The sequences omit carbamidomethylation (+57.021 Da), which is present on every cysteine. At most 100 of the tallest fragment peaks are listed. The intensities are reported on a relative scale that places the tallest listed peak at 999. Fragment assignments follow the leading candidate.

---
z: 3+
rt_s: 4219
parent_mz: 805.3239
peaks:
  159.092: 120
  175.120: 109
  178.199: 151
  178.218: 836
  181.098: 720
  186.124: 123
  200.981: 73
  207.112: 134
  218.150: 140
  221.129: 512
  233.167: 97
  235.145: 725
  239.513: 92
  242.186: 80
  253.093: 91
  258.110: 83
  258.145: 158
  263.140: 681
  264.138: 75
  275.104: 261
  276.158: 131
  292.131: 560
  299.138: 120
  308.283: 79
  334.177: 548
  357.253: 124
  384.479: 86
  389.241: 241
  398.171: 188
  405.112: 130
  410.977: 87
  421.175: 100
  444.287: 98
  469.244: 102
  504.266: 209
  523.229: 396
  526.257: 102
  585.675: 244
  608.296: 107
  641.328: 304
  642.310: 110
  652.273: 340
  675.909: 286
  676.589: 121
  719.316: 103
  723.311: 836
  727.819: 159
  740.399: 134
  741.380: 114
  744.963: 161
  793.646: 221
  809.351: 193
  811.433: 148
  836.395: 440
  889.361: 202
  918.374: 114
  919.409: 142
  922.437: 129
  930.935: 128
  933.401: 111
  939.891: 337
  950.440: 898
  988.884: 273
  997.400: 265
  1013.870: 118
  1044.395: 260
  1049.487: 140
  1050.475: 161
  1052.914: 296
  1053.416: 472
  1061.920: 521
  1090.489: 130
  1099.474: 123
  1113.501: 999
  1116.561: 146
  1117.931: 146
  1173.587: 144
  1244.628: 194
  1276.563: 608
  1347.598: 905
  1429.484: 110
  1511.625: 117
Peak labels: y2 +EK (276.158), y3 +L (389.241), y4 +D (504.266), y5 +H (641.328), y6 +V (740.399), y7 +A (811.433), y10 +SAF (1116.561), y11 +G (1173.587), y12 +A (1244.628), y14²⁺ +GD(ca) (727.819), y15²⁺ +Y (809.351), y16²⁺ +C (889.361), y17²⁺ +T (939.891), y18²⁺ +D (997.400), y19²⁺ +E (1061.920), b2 +YQ (292.131), b3 +E (421.175), y2-H2O (258.145), y18-NH3²⁺ (988.884), y19-H2O²⁺ (1052.914), y19-NH3²⁺ (1053.416), b2-NH3 (275.104), a2 (264.138)
First choice: YQEDTCYGDAGSAFAVHDLEK and a calcium ion in place of two protons (+37.947 Da), position not fixed by the fragments (0.90)

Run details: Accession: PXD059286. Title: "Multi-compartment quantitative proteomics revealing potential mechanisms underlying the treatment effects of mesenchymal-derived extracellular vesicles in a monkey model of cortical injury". Origin (species): Macaca mulatta. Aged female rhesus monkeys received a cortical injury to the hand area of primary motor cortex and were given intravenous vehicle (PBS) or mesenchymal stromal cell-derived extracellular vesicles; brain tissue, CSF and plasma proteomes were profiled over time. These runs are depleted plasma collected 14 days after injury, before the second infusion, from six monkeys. Sample conditions: material: depleted plasma; health: cortical injury of primary motor cortex; time: 14 days after injury (before second infusion). Proteins were cut into peptides with trypsin. The instrument was Orbitrap Fusion Lumos, and the fragmentation method was HCD.